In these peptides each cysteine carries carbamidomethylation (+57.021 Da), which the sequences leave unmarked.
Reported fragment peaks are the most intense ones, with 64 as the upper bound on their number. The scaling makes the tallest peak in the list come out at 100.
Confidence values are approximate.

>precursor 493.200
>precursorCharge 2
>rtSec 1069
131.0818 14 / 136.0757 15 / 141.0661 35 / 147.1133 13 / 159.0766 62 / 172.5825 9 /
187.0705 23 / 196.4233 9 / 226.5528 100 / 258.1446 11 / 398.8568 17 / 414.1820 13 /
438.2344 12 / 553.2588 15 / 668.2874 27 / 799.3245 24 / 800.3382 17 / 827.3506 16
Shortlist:
- GEMDDYQK | 0.99
Modifications: none
Formula: C40H60N10O17S
Theoretical neutral mass: 984.3859 Da
Explained intensity: 47%
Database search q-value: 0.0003
Protein: ABC-type sugar transport system, periplasmic component (Ferpe_0452, H9UAP9)
Residues: 243-250
Species: Fervidobacterium pennivorans
Stretches of unproven order: G1-E2, Y6-Q7
Fragment annotation: y1+ (147.1133); y3+ (438.2344); y4+ (553.2588); y5+ (668.2874); y6+ (799.3245); b2+ (187.0705); y2-NH3+ (258.1446); a2+ (159.0766); immonium Y (136.0757)

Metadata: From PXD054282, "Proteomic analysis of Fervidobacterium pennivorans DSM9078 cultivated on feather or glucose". In terms of species, the sample is from Fervidobacterium pennivorans DSM 9078. The sample: strain: DSM 9078; genome: CP003260. Enzyme used for proteolysis: trypsin. Instrument: Orbitrap Exploris 480.